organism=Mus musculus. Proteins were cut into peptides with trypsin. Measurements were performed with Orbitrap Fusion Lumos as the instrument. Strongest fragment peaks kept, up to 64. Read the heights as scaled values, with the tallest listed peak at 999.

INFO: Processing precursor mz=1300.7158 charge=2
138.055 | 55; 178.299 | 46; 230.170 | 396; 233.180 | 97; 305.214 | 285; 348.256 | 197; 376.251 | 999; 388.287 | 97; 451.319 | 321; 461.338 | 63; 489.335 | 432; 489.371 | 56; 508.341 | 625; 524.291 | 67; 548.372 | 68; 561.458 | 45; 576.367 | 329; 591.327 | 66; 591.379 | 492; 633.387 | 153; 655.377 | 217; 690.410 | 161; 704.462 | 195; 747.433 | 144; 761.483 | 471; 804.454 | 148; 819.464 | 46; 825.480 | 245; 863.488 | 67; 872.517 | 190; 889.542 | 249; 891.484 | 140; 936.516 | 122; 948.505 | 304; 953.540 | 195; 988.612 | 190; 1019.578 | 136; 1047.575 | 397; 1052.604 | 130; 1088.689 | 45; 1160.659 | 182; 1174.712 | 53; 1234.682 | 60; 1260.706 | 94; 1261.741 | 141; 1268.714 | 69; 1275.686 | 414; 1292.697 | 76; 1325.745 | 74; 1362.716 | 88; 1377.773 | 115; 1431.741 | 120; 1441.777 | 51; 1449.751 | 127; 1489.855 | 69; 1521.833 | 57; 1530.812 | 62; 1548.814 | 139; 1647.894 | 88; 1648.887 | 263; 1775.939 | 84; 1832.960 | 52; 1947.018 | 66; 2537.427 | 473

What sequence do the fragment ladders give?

The uncharged mass of the precursor at m/z 1300.7158 (2+) is 2599.417 Da.

The y series is read from the C-terminus and starts from water plus a proton (19.018):
y1 451.319: +432.301 = K(+304.21)
y2 508.341: +57.022 = G
y3 655.377: +147.036 = M(+15.99)
y5 825.480: +170.103 = a gap that could be A + V, or G + L/I
y6 953.540: +128.060 = Q
y7 1052.604: +99.064 = V
y 1325.745: +273.141 = a stretch of undetermined residues
Last y ion to whole peptide (MH+): 1274.68 = a stretch of undetermined residues

The b ladder begins at 1.007 (a proton) and is read from the N-terminus:
b1 376.251: +375.244 = A with the terminal +304.21
b2 489.335: +113.084 = L/I
b3 576.367: +87.032 = S
b4 633.387: +57.020 = G
b5 690.410: +57.023 = G
b6 747.433: +57.023 = G
b7 804.454: +57.021 = G
b8 891.484: +87.030 = S
b9 948.505: +57.021 = G
b10 1047.575: +99.070 = V
b11 1160.659: +113.084 = L/I
b12 1275.686: +115.027 = D
b13 1362.716: +87.030 = S
b14 1449.751: +87.035 = S
b15 1548.814: +99.063 = V
b16 1647.894: +99.080 = V
b17 1775.939: +128.045 = Q
b18 1832.960: +57.021 = G

From b 1832.960, y 655.377 and the neutral mass: 113.09 = L/I

Record: peptide (tmtpro)-ALSGGGGSGVLDSSVVQGLM(ox)GK(tmtpro), matched; mass 2599.414 Da, calculated. Note that the steps do not separate L from I.

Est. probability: 0.99
Fragment assignments: cleaved tag at 305.214, a1 at 348.256, b1 at 376.251, y1 at 451.319, a2 at 461.338, b2 at 489.335, y2 at 508.341, a3 at 548.372, b3 at 576.367, y3-CH4SO at 591.379, b4 at 633.387, y3 at 655.377, b5 at 690.410, y4-CH4SO at 704.462, b6 at 747.433, y5-CH4SO at 761.483, b7 at 804.454, y5 at 825.480, a8 at 863.488, y6-CH4SO at 889.542, b8 at 891.484, y6-NH3 at 936.516, b9 at 948.505, y6 at 953.540, y7-CH4SO at 988.612, a10 at 1019.578, b10 at 1047.575, y7 at 1052.604, b11 at 1160.659, y9-CH4SO at 1174.712, y10-CH4SO at 1261.741, parent-CH4SO^2 at 1268.714, b12 at 1275.686, y10 at 1325.745, b13 at 1362.716, b14-H2O at 1431.741, b14 at 1449.751, y12-CH4SO at 1489.855, b15-H2O at 1530.812, b15 at 1548.814, b16 at 1647.894, b17 at 1775.939, b18 at 1832.960